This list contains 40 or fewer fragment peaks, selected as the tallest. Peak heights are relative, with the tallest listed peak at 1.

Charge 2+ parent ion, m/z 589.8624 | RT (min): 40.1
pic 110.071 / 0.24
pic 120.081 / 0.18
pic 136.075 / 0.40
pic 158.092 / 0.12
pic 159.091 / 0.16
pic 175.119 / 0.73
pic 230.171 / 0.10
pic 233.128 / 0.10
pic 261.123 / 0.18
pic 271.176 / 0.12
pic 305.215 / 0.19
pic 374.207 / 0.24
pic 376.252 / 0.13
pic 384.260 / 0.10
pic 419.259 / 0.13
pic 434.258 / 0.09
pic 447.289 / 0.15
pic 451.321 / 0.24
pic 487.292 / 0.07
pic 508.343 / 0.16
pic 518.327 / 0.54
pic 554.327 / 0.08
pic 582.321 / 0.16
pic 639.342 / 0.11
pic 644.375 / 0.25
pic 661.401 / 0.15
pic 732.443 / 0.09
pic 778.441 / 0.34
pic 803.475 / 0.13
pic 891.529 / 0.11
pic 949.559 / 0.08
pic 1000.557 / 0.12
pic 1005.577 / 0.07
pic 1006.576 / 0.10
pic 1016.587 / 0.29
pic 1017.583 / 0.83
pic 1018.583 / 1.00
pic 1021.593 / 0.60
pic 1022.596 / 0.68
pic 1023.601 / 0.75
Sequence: (tmtpro)-AAAPYLLR
Reliability: high
Mods: a TMTpro tag on the N-terminus
Error: -3.5 ppm
Backbone bonds with an ion: 6 of 7
Neutral mass: 1177.710 Da
Ion assignments:
pic 110.071 / 0.24 ?
pic 120.081 / 0.18 ?
pic 136.075 / 0.40 immonium Y
pic 158.092 / 0.12 y1-NH3
pic 159.091 / 0.16 ?
pic 175.119 / 0.73 y1
pic 230.171 / 0.10 ?
pic 233.128 / 0.10 ?
pic 261.123 / 0.18 ?
pic 271.176 / 0.12 y2-NH3
pic 305.215 / 0.19 whole tag
pic 374.207 / 0.24 PYL internal
pic 376.252 / 0.13 b1
pic 384.260 / 0.10 y3-NH3
pic 419.259 / 0.13 ?
pic 434.258 / 0.09 ?
pic 447.289 / 0.15 b2
pic 451.321 / 0.24 ?
pic 487.292 / 0.07 PYLL internal
pic 508.343 / 0.16 ?
pic 518.327 / 0.54 b3
pic 554.327 / 0.08 ?
pic 582.321 / 0.16 ?
pic 639.342 / 0.11 ?
pic 644.375 / 0.25 y5-NH3
pic 661.401 / 0.15 y5
pic 732.443 / 0.09 y6
pic 778.441 / 0.34 b5
pic 803.475 / 0.13 y7
pic 891.529 / 0.11 b6
pic 949.559 / 0.08 ?
pic 1000.557 / 0.12 ?
pic 1005.577 / 0.07 ?
pic 1006.576 / 0.10 ?
pic 1016.587 / 0.29 ?
pic 1017.583 / 0.83 ?
pic 1018.583 / 1.00 ?
pic 1021.593 / 0.60 ?
pic 1022.596 / 0.68 ?
pic 1023.601 / 0.75 ?

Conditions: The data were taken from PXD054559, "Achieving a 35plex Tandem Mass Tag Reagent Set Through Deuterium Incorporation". Sample: Homo sapiens. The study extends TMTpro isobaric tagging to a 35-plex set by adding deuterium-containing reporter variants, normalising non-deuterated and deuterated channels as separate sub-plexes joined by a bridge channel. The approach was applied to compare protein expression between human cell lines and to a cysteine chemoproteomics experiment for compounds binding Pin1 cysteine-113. Sample conditions: material: cells. Digested with trypsin. Fragmentation by HCD.